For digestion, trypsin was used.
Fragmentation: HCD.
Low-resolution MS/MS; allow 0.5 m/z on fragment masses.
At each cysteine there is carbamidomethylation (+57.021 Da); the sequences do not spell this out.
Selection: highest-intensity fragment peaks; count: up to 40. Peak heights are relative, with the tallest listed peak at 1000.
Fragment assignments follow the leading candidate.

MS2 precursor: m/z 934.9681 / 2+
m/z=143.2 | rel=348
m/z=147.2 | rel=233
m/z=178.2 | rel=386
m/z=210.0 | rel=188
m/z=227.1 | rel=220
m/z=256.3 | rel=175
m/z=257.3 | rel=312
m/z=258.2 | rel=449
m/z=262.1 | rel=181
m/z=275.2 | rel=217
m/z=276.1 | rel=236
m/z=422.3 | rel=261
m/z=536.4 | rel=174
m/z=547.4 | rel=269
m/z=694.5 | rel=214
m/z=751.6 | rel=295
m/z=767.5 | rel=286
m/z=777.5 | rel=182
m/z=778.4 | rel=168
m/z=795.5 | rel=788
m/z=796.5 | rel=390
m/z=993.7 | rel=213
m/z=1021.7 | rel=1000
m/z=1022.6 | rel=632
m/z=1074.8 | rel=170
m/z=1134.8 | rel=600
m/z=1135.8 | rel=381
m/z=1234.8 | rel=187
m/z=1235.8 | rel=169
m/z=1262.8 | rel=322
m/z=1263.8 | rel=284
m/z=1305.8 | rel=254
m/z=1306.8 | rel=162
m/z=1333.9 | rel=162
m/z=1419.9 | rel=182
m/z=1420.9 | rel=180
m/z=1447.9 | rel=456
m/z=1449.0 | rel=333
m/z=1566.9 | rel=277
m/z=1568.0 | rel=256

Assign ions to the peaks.
ion	m/z
y1	147.2
y2-H2O	257.3
y2-NH3	258.2
y2	275.2
y3	422.3
y4	536.4
b5	547.4
b6	694.5
a7	767.5
b7-H2O	777.5
b7	795.5
b7 isotope	796.5
b9	1021.7
b9 isotope	1022.6
y9	1074.8
b10	1134.8
b10 isotope	1135.8
a11	1234.8
b11	1262.8
b11 isotope	1263.8
y11-NH3 or a12	1305.8
b12	1333.9
b13	1447.9
b13 isotope	1449.0
a14	1566.9

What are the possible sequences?
RFGGEFTPELQANFQK
P(correct): 99%

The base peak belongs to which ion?
m/z 1021.7 is assigned as b9, that is, the first 9 residues (RFGGEFTPE), charge 1+.